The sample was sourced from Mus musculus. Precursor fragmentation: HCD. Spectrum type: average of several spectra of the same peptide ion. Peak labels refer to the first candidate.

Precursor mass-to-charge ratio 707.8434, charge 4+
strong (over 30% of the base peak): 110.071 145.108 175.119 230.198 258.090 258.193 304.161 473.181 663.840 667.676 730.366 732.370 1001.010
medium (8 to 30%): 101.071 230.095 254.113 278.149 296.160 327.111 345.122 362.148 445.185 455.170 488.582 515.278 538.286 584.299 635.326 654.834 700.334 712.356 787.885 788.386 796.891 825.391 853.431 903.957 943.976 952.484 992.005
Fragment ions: imm(Q) 101.071 | imm(H) 110.071 | intact tag 145.108 | y1 175.119 | internal PC(cam)-CO 230.095 | a1 230.198 | internal PC(cam) 258.090 | b1 258.193 | internal PPT-H2O 278.149 | internal PPT 296.160 | y2 304.161 | internal PC(cam)S-H2O 327.111 | internal PC(cam)S 345.122 | internal PC(cam)SQ 473.181 | b3 515.278 | internal PPTIE 538.286 | b4-H2O 584.299 | y11-H3PO4(2+) 635.326 | y12-H3PO4(2+) 663.840 | y18(3+) 700.334 | b5-H2O 712.356 | b5 730.366 | y13-H3PO4(2+) 732.370 | y14-H3PO4(2+) 796.891 | y15-H3PO4(2+) 853.431 | y16-H3PO4(2+) 903.957 | y17-H3PO4(2+) 952.484 | y18-H3PO4(2+) 1001.010
Top hit: (itraq4)-IPC(cam)SQPPTIEHGSINLPRS(ph)SEER (low); (itraq4)-IPC(cam)SQPPTIEHGSINLPRSS(ph)EER (very low); (itraq4)-IPC(cam)SQPPTIEHGS(ph)INLPRSSEER (very low)
Positional isomers that this scan does not fully resolve.
Protein match: Complement factor H (Cfh, P06909)
Organism: Mus musculus